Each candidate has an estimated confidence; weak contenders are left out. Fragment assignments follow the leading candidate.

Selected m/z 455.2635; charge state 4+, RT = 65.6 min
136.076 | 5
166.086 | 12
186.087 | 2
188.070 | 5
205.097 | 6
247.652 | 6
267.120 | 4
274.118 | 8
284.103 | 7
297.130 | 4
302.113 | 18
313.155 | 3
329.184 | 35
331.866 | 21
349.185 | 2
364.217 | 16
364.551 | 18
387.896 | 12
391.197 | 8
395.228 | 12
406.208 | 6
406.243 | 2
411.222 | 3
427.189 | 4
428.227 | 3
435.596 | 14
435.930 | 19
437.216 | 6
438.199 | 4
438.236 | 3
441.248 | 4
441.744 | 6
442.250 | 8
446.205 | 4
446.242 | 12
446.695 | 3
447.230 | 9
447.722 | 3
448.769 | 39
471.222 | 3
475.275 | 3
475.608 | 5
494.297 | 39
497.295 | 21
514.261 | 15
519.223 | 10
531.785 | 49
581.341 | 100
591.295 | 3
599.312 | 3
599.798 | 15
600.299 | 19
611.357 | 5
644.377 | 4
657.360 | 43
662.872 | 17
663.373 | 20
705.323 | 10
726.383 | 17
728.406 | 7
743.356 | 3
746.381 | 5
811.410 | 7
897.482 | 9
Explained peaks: immonium Y 136.076, y1 166.086, y4++ 247.652, y5++ 329.184, b8+++ 331.866, b9+++ 364.217, b9+++ isotope 364.551, b10+++ 387.896, y3 395.228, y11+++ 435.596, y11+++ isotope 435.930, b11+++ 442.250, b7++ 448.769, b12+++ 475.275, b12+++ isotope 475.608, y4 494.297, b8++ 497.295, b4 514.261, b10++ 581.341, y11-NH3++ 644.377, y5 657.360, b11++ 662.872, b11++ isotope 663.373
Proposed peptides:
  RLEDLRIPPAYVKTF (0.99)
Molecular formula: C85H136N22O22; Monoisotopic mass: 1817.0200 Da; Error: +2.7 ppm; Intensity explained: 61%; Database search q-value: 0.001; From protein: Ribulose bisphosphate carboxylase large chain (rbcL, P00877); Residues: 134-148; Species: Chlamydomonas reinhardtii; Precursor neutral mass: 1817.025 Da; Residues whose order the peaks leave open: R1-D4, L5-I7, K13-T14

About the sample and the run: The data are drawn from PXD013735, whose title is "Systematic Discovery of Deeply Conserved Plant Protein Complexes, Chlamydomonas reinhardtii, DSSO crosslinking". Source organism: Chlamydomonas reinhardtii. Proteins were subjected to digestion with chymotrypsin. Acquired on Orbitrap Fusion Lumos with CID.